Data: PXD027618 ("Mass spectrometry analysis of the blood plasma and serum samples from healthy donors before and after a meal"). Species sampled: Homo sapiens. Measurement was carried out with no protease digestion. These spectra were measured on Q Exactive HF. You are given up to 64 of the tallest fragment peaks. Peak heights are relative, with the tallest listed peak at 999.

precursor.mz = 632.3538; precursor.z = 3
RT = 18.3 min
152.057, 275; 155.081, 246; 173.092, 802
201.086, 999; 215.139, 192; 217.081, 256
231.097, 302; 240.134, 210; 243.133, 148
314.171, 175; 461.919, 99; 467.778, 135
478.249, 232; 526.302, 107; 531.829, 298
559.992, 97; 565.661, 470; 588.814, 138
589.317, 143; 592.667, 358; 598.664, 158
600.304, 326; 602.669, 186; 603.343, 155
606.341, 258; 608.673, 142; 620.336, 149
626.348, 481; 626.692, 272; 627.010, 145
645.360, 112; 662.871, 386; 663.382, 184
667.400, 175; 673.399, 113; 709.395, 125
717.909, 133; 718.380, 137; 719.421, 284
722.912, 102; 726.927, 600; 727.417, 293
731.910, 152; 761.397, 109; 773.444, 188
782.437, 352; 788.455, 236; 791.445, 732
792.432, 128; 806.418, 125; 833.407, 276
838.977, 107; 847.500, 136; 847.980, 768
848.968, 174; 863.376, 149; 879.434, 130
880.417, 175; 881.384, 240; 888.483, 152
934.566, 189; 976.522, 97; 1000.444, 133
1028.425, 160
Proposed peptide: AEIEKFDKSKLKKTET (secure)
Theoretical neutral mass: 1894.0411 Da; Share of listed intensity explained: 61%; Bond coverage: 13 of 15; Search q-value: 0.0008
Fragment annotation: 478.249 [y4] | 606.341 [y5] | 719.421 [y6] | 934.566 [y8] | 467.778 [y8 2+] | 531.829 [y9 2+] | 662.871 [y11 2+] | 726.927 [y12 2+] | 791.445 [y13 2+] | 847.980 [y14 2+] | 565.661 [y14 3+] | 608.673 [y15 3+] | 201.086 [b2] | 314.171 [b3] | 718.380 [b6] | 833.407 [b7] | 588.814 [b10 2+] | 645.360 [b11 2+] | 709.395 [b12 2+] | 773.444 [b13 2+] | 888.483 [b15 2+] | 231.097 [y2-H2O] | 589.317 [y5-NH3] | 717.909 [y12-H2O 2+] | 782.437 [y13-H2O 2+] | 838.977 [y14-H2O 2+] | 173.092 [a2] | 626.348 [p-H2O 3+] | 215.139 [internal-EI-CO] | 243.133 [internal-EI]